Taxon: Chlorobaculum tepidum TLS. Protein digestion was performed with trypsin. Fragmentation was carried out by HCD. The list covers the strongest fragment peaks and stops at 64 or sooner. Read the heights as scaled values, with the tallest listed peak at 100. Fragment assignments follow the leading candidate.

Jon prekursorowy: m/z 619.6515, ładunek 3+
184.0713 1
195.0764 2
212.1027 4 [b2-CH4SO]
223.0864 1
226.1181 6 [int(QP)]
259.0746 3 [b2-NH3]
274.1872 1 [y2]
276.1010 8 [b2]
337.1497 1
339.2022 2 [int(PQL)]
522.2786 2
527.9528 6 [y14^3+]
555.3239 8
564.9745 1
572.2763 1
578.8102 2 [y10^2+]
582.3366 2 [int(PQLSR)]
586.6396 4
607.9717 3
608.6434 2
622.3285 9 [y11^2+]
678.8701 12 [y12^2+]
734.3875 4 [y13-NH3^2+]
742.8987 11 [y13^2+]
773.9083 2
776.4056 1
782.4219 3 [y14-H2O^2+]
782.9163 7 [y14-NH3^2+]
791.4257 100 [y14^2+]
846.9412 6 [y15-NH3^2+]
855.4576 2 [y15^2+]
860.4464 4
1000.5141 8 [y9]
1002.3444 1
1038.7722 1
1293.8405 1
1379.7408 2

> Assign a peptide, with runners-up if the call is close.
M[+15.9949]QPQLSRPQTASNQVR - 0.99